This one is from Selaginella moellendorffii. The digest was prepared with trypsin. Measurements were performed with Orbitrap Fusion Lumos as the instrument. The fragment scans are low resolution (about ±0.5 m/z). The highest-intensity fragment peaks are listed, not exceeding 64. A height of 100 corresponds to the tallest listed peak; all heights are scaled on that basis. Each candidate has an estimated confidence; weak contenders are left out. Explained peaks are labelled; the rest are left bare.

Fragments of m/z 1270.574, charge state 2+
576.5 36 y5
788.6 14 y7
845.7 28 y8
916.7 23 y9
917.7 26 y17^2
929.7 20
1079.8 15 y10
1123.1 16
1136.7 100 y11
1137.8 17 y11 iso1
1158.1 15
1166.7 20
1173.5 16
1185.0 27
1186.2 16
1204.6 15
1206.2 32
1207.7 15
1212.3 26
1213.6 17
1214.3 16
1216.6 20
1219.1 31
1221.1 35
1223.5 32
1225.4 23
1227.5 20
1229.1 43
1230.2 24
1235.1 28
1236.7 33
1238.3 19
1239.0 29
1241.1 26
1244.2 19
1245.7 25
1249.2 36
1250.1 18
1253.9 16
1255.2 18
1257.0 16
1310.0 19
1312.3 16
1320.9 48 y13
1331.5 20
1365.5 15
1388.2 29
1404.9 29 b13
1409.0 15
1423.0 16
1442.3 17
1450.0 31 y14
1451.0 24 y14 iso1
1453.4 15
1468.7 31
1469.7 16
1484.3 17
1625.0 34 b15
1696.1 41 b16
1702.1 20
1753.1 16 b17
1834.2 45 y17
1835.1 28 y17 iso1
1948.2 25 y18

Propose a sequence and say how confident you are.
1) VDASGYNPTWEAIGYAGPDPNSMK - 99%

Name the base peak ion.
m/z 1136.7 = y11; the last 11 residues (GYAGPDPNSMK), charge 1+.